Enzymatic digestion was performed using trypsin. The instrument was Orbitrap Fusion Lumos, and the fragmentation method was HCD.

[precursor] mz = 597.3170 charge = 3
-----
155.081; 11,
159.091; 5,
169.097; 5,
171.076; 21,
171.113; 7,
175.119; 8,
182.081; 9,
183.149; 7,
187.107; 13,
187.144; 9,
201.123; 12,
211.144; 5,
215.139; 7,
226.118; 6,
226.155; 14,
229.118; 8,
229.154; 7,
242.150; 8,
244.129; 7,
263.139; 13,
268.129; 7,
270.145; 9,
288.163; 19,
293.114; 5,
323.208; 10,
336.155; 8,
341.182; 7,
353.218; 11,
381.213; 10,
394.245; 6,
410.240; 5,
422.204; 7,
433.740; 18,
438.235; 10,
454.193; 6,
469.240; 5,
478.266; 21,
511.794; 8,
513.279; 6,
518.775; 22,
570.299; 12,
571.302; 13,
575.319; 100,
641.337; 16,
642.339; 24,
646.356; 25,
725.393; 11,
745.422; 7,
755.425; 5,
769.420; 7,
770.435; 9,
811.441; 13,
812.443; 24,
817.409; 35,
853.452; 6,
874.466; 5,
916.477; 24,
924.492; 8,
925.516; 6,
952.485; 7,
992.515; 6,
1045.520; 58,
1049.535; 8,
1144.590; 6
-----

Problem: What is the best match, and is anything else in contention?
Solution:
#1 KPFSIEDVEVAPPKAY, very high

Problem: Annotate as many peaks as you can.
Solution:
mz,ion
182.081,y1
381.213,y3
478.266,y4
575.319,y5
288.163,y5^2+
646.356,y6
745.422,y7
874.466,y8
226.155,b2
817.409,b7
916.477,b8
1045.520,b9
1144.590,b10
769.420,b14^2+
169.097,AP internal
171.113,VA internal
201.123,SI internal
229.118,VE internal
323.208,PPK internal
394.245,APPK internal

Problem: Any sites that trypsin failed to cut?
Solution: 1 (after K14).